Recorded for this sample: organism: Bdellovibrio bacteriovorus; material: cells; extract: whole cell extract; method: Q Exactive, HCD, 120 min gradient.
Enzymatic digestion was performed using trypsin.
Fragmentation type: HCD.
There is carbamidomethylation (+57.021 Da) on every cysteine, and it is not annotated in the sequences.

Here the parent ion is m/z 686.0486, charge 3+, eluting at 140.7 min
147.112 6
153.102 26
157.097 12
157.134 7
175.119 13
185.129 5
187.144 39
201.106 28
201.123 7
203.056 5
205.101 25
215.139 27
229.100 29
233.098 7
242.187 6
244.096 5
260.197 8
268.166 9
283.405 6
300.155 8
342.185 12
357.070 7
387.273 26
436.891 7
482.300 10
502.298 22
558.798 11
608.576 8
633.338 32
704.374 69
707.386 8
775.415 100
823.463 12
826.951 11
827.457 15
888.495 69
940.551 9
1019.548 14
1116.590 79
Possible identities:
- TLATLLNGGVPMLAAMDIVR (confidence 99%)
Modified residues: none | Elemental formula: C90H158N24O26S2 | Cleavages seen: 10 of 19 | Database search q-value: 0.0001 | Protein's organism: Bdellovibrio bacteriovorus
Ion assignments: 157.097 internal GV, 157.134 internal LA-CO, 175.119 y1, 185.129 internal LA, 187.144 a2, 201.106 internal PM-CO, 215.139 b2, 229.100 internal PM, 268.166 b3-H2O, 342.185 internal PML, 387.273 y3, 482.300 b5-H2O, 502.298 y4, 558.798 y10 2+, 633.338 y5, 704.374 y6, 775.415 y7, 823.463 b9-H2O, 826.951 y16-NH3 2+, 827.457 y16-NH3 2+ isotope, 888.495 y8, 940.551 b10, 1019.548 y9, 1116.590 y10